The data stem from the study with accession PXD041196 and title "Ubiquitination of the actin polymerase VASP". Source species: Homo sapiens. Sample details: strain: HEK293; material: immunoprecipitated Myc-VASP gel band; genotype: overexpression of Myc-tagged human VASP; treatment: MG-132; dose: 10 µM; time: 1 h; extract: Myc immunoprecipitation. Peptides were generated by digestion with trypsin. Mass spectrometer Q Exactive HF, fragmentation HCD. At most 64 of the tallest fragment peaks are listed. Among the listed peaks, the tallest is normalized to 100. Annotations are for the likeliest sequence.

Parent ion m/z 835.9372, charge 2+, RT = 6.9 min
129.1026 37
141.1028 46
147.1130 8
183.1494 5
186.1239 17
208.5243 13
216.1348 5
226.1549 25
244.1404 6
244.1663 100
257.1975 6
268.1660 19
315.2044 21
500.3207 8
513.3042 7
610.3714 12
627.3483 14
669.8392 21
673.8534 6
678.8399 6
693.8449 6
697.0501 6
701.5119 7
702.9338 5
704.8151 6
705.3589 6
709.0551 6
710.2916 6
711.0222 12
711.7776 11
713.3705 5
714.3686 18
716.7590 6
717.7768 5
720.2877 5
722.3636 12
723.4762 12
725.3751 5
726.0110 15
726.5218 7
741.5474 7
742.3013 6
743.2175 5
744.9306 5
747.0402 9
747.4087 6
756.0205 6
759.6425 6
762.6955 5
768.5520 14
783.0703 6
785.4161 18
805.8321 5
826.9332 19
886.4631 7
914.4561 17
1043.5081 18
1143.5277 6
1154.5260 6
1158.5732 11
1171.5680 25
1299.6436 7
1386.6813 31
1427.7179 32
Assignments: 147.1130 (y1+ +K), 244.1663 (y2+ +P), 315.2044 (y3+ +A), 513.3042 (y5+ +PT), 627.3483 (y7+ +GG), 714.3686 (y8+ +S), 785.4161 (y9+ +A), 914.4561 (y10+ +E), 1043.5081 (y11+ +E), 1171.5680 (y12+ +Q), 1299.6436 (y13+ +K), 1386.6813 (y14+ +S), 693.8449 (y14++), 186.1239 (b1+ +[+57.0215]-K), 500.3207 (b4+ +VSK), 886.4631 (b7+ +QEE), 1158.5732 (b11+), 678.8399 (b13++ +PT), 1427.7179 (b14+ +A), 129.1026 (y1-H2O+), 226.1549 (y2-H2O+), 1154.5260 (y12-NH3+), 268.1660 (b2-NH3+), 610.3714 (b5-H2O+), 669.8392 (b13-H2O++), 705.3589 (b14-H2O++), 257.1975 (a2+), 826.9332 (precursor-H2O++), 216.1348 (internal-SK)
Ranked matches:
#1 [+57.0215]-KVSKQEEASGGPTAPK - favoured
#2 K[+57.0215]VSKQEEASGGPTAPK - outside chance
Protein's organism: Homo sapiens
Neutral mass: 1669.860 Da